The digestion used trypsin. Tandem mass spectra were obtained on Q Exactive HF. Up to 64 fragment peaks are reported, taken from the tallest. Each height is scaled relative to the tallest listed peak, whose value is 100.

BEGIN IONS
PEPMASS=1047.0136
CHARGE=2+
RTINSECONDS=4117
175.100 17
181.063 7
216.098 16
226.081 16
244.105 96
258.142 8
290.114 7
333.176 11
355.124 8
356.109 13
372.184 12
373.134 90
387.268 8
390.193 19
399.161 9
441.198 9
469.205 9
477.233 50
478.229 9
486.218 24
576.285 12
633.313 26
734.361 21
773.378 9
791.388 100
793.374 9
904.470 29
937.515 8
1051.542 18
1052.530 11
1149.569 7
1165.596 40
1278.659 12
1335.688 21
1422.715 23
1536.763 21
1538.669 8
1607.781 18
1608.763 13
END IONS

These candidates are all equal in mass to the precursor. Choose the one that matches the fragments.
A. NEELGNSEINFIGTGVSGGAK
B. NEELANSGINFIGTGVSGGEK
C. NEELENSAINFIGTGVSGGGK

Answer: B, NEELANSGINFIGTGVSGGEK. The b and y ions that match come to 3 for A, 16 for B and 3 for C.

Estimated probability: 99%
Marked peaks: 333.176 [y_3] | 390.193 [y_4] | 477.233 [y_5] | 633.313 [y_7] | 734.361 [y_8] | 791.388 [y_9] | 904.470 [y_10] | 1051.542 [y_11] | 1165.596 [y_12] | 1278.659 [y_13] | 1335.688 [y_14] | 1422.715 [y_15] | 1536.763 [y_16] | 1607.781 [y_17] | 373.134 [b_3] | 486.218 [b_4] | 258.142 [y_2-H2O] | 372.184 [y_4-H2O] | 773.378 [y_9-H2O] | 226.081 [b_2-H2O] | 355.124 [b_3-H2O] | 356.109 [b_3-NH3] | 216.098 [a_2]